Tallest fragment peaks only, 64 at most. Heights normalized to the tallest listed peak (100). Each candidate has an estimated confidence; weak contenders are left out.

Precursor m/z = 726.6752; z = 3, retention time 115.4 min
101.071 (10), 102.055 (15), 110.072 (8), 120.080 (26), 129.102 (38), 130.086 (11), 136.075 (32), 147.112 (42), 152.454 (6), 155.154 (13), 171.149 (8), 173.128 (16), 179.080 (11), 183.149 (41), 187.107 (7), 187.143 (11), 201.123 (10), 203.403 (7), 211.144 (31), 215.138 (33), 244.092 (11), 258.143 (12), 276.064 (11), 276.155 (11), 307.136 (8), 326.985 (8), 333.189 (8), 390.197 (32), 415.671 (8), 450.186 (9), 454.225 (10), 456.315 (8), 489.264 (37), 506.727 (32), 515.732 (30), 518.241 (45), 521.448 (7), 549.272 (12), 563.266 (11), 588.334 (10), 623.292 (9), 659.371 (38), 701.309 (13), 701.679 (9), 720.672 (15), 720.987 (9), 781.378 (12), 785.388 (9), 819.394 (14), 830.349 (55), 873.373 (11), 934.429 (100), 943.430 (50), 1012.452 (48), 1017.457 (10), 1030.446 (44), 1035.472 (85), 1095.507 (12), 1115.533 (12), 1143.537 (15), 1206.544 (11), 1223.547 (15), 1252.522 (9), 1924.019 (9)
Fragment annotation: 147.112 y1 +K | 276.155 y2 +E | 390.197 y3 +N | 489.264 y4 +V | 588.334 y5 +V | 659.371 y6 +A | 819.394 y7 +C(+57.02) | 934.429 y8 +N(+0.98) | 1035.472 y9 +T | 518.241 y9²⁺ | 701.309 b6 | 830.349 b7 +E | 415.671 b7²⁺ | 943.430 b8 +L | 1030.446 b9 +S | 515.732 b9²⁺ | 1143.537 b10 +L | 129.102 y1-H2O | 130.086 y1-NH3 | 258.143 y2-H2O | 1017.457 y9-H2O | 1012.452 b9-H2O | 506.727 b9-H2O²⁺ | 563.266 b10-H2O²⁺ | 720.672 prec-H2O³⁺ | 173.128 int(LS-CO) | 187.143 int(LT-CO) | 201.123 int(LS) | 215.138 int(LT) | 244.092 int(NE) | 276.064 int(N(+0.98)C(+57.02)) | 102.055 immonium E
Top hit: ARC(+57.02)PTDELSLTN(+0.98)C(+57.02)AVVNEK
Confidence in the match: confident, 99%
Not ruled out: nothing close
Mods: carbamidomethylation on C3, deamidation on N12 and carbamidomethylation on C13
Chemical formula: C88H148N26O34S2
Calculated mass: 2177.0093 Da
Cleavages seen: 13 of 18
Taxon: Homo sapiens
Observed mass: 2177.004 Da

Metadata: The sample material stems from Homo sapiens. MS/MS fragmentation: HCD.